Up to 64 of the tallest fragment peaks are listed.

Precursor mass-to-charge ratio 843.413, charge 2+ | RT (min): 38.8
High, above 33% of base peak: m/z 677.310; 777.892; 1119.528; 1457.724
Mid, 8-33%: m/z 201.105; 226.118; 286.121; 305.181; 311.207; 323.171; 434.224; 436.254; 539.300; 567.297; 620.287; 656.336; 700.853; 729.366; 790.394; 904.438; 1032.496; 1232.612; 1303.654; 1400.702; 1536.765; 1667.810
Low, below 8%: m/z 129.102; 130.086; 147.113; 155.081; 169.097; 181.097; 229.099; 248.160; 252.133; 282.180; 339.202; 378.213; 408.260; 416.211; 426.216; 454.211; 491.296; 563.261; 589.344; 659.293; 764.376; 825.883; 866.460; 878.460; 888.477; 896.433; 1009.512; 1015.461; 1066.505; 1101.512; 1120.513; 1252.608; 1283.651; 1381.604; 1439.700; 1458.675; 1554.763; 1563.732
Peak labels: 129.102 -> y1-H2O | 130.086 -> y1-NH3 | 147.113 -> y1 | 155.081 -> internal PG | 169.097 -> internal PA | 201.105 -> a2 | 226.118 -> internal GPA | 229.099 -> b2 | 248.160 -> y2 | 252.133 -> internal PGP | 282.180 -> internal PAI | 286.121 -> b3 | 305.181 -> y3 | 323.171 -> internal PGPA | 339.202 -> internal GPAI | 416.211 -> y4-H2O | 426.216 -> a5 | 434.224 -> y4 | 436.254 -> internal PGPAI | 454.211 -> b5 | 539.300 -> a6 | 563.261 -> y5 | 567.297 -> b6 | 620.287 -> y6 | 659.293 -> y7-H2O | 677.310 -> y7 | 700.853 -> y14^2 | 729.366 -> y15^2 | 764.376 -> b8-H2O | 777.892 -> y16^2 | 790.394 -> y8 | 896.433 -> b9 | 904.438 -> y9 | 1009.512 -> b10 | 1015.461 -> y10-NH3 | 1032.496 -> y10 | 1101.512 -> y11-H2O | 1119.528 -> y11 | 1232.612 -> y12 | 1252.608 -> b13 | 1303.654 -> y13 | 1400.702 -> y14 | 1439.700 -> y15-H2O | 1457.724 -> y15 | 1536.765 -> y16-H2O | 1554.763 -> y16
Shortlist:
#1 MPGPAISQNIGGEEGTK | 99%
Cleavages seen: 16 of 16 | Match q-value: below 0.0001 | Specificity: one end was not made by the enzyme

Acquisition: The analysed material came from Sordaria macrospora. Conditions of this sample: strain: R19027 (wild type); genotype: wild type; genome: PRJNA391581; material: mycelium; time: 7 days; medium: BMM liquid medium; method: trypsin digestion, pH 8. Digest: trypsin.